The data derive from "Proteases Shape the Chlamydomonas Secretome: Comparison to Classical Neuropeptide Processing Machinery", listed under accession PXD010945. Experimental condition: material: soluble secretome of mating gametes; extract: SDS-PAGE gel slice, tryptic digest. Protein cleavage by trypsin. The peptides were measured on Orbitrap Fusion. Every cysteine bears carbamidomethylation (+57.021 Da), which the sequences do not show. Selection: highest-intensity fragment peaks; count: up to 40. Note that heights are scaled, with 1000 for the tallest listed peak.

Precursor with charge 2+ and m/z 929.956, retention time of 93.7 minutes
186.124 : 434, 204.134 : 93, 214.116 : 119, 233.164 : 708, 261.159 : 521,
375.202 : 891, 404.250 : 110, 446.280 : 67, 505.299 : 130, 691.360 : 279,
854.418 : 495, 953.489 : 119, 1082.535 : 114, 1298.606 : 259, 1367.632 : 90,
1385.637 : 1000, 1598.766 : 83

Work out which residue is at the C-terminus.
K (lysine).

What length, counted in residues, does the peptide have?
Number of residues: 17.

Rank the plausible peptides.
FINVSTDEVYGETSLGK (near certain)

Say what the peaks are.
ion	m/z
y2+	204.134
y4+	404.250
y5+	505.299
y7+	691.360
y8+	854.418
y9+	953.489
y10+	1082.535
y12+	1298.606
y13+	1385.637
b2+	261.159
b3+	375.202
y2-H2O+	186.124
y13-H2O+	1367.632
a2+	233.164
internal NV	214.116

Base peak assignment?
m/z 1385.637 represents y13+, namely the last 13 residues (STDEVYGETSLGK), charge 1+.